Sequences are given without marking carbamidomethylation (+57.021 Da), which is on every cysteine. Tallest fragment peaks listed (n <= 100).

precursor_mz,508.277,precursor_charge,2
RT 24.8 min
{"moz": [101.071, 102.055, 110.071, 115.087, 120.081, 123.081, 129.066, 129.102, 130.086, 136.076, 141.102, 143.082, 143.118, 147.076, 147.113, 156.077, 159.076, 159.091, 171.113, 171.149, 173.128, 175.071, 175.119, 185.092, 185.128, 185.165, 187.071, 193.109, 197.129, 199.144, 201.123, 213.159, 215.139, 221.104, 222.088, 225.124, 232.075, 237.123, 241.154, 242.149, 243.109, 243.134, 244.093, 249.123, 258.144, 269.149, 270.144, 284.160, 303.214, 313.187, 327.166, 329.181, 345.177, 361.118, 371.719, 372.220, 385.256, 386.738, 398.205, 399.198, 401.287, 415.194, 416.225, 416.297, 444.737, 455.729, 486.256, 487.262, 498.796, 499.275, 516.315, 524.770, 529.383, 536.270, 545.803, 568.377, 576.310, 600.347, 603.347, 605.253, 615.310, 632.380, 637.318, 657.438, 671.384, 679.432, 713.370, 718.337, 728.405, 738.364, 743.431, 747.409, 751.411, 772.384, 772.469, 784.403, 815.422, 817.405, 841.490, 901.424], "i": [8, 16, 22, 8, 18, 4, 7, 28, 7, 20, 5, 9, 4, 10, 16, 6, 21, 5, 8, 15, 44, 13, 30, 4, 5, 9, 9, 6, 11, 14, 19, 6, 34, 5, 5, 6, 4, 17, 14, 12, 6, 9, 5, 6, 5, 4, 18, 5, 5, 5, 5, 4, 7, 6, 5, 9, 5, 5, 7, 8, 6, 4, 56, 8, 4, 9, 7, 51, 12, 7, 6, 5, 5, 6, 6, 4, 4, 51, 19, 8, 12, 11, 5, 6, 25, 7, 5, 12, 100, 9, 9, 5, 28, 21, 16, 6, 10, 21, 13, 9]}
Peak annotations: 175.119 = y1, 416.225 = y4, 487.262 = y5, 671.384 = y7, 728.405 = y8, 841.490 = y9, 175.071 = b2, 345.177 = b4, 399.198 = y4-17, 270.144 = b3-18, 327.166 = b4-18, 398.205 = b5-18, 147.076 = a2, 499.275 = parent-18^2+, 242.149 = int(LGA), 258.144 = int(SLG), 313.187 = int(GALA), 329.181 = int(SLGA)
Matches:
1) SSLGALAPGSR (0.90)
Calculated mass: 1014.5458 Da
Bond coverage: 6 of 10
Residues the ladder does not order: A5-L6, P8-S10

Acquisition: The digest was prepared with trypsin. The peptide ions were fragmented by HCD; the mass spectrometer was Orbitrap Exploris 480.